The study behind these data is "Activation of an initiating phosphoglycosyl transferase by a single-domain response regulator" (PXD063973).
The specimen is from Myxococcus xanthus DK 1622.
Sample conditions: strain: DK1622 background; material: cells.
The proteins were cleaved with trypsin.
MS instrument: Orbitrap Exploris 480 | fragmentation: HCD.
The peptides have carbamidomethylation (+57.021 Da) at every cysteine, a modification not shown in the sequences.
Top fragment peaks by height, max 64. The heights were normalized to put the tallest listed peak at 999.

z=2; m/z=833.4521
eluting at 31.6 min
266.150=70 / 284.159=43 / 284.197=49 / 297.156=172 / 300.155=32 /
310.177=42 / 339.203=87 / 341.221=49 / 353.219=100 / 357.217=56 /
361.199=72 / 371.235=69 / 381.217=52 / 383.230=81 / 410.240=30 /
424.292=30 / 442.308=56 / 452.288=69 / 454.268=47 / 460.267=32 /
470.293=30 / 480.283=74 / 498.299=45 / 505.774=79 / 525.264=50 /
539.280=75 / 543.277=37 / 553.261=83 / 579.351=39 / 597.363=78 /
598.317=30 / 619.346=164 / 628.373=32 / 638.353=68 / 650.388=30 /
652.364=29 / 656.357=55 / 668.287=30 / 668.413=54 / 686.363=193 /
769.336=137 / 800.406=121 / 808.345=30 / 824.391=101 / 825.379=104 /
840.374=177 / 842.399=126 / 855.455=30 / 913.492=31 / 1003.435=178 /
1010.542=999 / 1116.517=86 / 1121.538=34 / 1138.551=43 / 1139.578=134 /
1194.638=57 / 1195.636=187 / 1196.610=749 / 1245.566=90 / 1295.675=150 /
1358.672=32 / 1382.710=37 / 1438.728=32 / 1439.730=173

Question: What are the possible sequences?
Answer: LLGSVGEPINPEVWR
Certainty: very high, 99%

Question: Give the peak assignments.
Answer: 284.197 (b3), 353.219 (b4-H2O), 357.217 (internal LGSV), 361.199 (y2), 452.288 (b5-H2O), 460.267 (y3), 505.774 (y8(2+)), 638.353 (b7-H2O), 656.357 (b7), 686.363 (y5), 800.406 (y6), 913.492 (y7), 1010.542 (y8), 1139.578 (y9), 1196.610 (y10), 1295.675 (y11), 1382.710 (y12), 1439.730 (y13)
Further peaks fit a co-eluting peptide: EVNTGNNLPAQIELYATDGDAYK [z=3] - 310.177 (y2), 381.217 (y3), 553.261 (y5), 668.287 (y6), 769.336 (y7), 840.374 (y8), 842.399 (b8), 1003.435 (y9), 1116.517 (y10), 1138.551 (b11), 1245.566 (y11)